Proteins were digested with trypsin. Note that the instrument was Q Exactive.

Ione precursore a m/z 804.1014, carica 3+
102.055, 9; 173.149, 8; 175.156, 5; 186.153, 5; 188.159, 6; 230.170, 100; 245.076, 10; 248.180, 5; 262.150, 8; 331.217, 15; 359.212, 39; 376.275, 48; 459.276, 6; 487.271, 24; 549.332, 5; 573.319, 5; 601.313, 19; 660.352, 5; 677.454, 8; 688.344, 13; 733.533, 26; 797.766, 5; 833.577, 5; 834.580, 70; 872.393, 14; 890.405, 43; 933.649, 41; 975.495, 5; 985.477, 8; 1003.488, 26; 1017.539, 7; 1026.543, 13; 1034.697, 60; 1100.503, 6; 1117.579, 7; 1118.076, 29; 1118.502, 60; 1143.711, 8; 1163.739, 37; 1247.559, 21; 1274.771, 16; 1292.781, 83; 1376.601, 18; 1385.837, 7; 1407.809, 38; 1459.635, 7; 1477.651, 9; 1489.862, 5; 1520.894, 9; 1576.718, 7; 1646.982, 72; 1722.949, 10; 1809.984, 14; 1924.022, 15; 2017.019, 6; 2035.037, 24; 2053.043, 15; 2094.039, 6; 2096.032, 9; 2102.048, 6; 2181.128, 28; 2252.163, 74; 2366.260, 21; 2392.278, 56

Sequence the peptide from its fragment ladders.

The neutral mass is 2409.282 Da for the 3+ precursor at m/z 804.1014.

y series | from C-terminus | start H2O + H+ (19.018):
y1 376.275: +357.257 = K(+229.16)
y2 733.533: +357.258 = K(+229.16)
y3 834.580: +101.047 = T
y4 933.649: +99.069 = V
y5 1034.697: +101.048 = T
y6 1163.739: +129.042 = E
y7 1292.781: +129.042 = E
y8 1407.809: +115.028 = D
y9 1520.894: +113.085 = L/I
y11 1722.949: +202.055 = a gap that could be D + S
y12 1809.984: +87.035 = S
y13 1924.022: +114.038 = N
Whole peptide (MH+) minus the last y ion: 486.27 = a gap that could be A + W, or E + Q, after taking off the terminal +229.16

Start at 1.007 (a proton) and follow the b series from the N-terminus:
b1 359.212: +358.205 = E with the terminal +229.16
b2 487.271: +128.059 = Q
b3 601.313: +114.042 = N
b4 688.344: +87.031 = S
b6 890.405: +202.061 = a gap that could be A + M, or D + S
b7 1003.488: +113.083 = L/I
b9 1247.559: +244.071 = a gap that could be D + E, or M(+15.99) + P
b10 1376.601: +129.042 = E
b11 1477.651: +101.050 = T
b12 1576.718: +99.067 = V
b14 2035.037: +458.319 = a gap that could be K(+229.16) + T
What remains between the final b ion and the whole peptide (MH+, less water)? 357.24 = K(+229.16)

Putting the steps together: (+229.16)-EQNS<gap 202.061>LDEETVTK(+229.16)K(+229.16). This is not a full sequence. Mass does not tell L from I, so L stands for either.

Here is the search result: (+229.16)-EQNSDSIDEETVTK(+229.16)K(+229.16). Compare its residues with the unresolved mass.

- DS: calculated 202.059, observed 202.061
Its calculated mass is 2409.284 Da, and the precursor gives 2409.282.

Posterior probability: 99%
Ions assigned: {"y1": 376.275, "y2": 733.533, "y3": 834.580, "y4": 933.649, "y5": 1034.697, "y6": 1163.739, "y7": 1292.781, "y8": 1407.809, "y9": 1520.894, "y11": 1722.949, "y12": 1809.984, "y13": 1924.022, "y14(2+)": 1026.543, "b1": 359.212, "b2": 487.271, "b3": 601.313, "b4": 688.344, "b6": 890.405, "b7": 1003.488, "b9": 1247.559, "b10": 1376.601, "b11": 1477.651, "b12": 1576.718, "b14": 2035.037, "y7-18": 1274.771, "y14-18(2+)": 1017.539, "b6-18": 872.393, "b7-18": 985.477, "b8-18": 1100.503, "b11-18": 1459.635, "b14-18": 2017.019, "a1": 331.217, "a2": 459.276, "a3": 573.319, "a4": 660.352, "a7": 975.495, "internal-DE": 245.076, "immonium E": 102.055, "whole tag": 230.170}